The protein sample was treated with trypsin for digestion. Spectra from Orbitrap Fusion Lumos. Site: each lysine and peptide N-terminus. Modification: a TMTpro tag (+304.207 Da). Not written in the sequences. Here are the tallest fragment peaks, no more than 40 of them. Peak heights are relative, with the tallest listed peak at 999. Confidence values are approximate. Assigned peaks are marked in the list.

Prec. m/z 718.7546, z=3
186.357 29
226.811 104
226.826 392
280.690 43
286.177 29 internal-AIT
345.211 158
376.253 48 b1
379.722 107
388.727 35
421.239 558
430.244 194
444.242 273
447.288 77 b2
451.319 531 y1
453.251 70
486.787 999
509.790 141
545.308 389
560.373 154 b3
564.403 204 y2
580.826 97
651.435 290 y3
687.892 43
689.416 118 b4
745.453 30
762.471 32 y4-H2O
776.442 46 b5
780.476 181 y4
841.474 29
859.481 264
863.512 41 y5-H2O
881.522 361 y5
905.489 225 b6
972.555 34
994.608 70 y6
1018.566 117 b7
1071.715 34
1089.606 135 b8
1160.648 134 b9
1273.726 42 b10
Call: AALEST[Formyl]LAAITESLK, 90%
Modifications: formylation on T6; Chemical formula: C83[13C]14H166N18[15N]4O31; Calculated monoisotopic mass: 2153.2440 Da; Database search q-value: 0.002